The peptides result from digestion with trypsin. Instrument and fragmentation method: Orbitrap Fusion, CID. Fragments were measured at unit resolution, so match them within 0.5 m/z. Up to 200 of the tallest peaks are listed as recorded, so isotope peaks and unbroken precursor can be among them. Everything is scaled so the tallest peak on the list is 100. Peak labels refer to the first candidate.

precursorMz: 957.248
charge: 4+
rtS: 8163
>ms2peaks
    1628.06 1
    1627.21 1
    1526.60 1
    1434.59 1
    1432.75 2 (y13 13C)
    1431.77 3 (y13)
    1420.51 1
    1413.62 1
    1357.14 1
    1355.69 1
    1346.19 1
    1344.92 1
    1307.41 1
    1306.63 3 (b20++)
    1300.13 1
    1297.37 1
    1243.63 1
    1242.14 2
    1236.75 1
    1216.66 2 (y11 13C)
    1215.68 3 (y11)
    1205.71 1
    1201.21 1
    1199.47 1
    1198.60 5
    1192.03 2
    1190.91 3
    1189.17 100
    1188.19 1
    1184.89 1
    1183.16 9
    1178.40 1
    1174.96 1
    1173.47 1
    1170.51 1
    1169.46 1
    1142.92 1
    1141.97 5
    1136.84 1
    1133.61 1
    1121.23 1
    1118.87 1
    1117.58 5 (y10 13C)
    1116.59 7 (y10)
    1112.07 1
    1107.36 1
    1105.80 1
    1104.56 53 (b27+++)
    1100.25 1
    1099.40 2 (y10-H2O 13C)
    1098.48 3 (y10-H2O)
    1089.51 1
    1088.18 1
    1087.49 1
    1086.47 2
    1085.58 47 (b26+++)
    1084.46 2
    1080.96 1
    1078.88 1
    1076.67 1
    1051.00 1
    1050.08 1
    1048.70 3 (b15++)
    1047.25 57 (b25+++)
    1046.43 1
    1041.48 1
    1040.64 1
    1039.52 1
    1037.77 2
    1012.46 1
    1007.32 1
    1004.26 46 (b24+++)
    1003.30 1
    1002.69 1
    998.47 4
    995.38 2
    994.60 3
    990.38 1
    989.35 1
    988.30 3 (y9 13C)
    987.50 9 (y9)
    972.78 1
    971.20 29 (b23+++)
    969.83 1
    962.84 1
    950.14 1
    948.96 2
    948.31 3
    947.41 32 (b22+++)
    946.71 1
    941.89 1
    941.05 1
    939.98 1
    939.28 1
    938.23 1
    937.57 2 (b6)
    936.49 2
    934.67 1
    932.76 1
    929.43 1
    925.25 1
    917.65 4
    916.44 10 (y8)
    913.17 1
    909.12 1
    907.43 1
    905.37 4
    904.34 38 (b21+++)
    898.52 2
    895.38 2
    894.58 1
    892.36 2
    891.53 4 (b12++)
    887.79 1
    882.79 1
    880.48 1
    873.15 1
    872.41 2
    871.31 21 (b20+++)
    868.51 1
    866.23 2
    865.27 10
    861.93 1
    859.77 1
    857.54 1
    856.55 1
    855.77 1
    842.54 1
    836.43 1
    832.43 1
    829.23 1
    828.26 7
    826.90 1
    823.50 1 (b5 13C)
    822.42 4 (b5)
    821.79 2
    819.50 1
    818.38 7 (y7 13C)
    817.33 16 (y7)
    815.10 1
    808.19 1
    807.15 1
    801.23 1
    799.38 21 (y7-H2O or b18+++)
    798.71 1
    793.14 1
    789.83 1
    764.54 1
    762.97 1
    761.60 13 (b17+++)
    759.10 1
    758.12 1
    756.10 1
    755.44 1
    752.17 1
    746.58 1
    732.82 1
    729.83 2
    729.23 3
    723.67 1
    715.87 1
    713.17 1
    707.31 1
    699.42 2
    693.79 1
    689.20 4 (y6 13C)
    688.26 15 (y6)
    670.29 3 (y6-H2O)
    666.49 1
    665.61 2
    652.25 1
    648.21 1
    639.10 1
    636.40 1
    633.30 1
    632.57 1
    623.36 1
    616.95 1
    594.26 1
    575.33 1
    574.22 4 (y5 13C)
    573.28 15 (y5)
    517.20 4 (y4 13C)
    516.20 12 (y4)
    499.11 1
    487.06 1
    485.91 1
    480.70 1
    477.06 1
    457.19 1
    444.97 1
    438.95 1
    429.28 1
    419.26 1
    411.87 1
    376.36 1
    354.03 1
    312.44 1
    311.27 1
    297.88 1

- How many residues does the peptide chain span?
  The peptide has 31 residues.

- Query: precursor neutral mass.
  With 1.00728 as the proton mass, (m/z − 1.00728) × 4 = 3824.963 Da.

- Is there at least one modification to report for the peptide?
  Yes, report a TMT 6/10/11-plex tag on the N-terminus and a TMT 6/10/11-plex tag on K7.

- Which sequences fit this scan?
  (tmt)-NLHLDDK(tmt)YPGVANVTGEISEVEAVEDGPRPF
Posterior probability: 0.99
Other candidates: n/a

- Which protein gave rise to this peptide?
  60S ribosomal protein L5 (PAPYR_5505, A0ABQ8UHN3), residues 272 to 302.

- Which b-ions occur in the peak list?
  b5, b6, b12, b15, b17, b20, b21, b22, b23, b24, b25, b26 and b27.

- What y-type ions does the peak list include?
  y4, y5, y6, y7, y8, y9, y10, y11 and y13.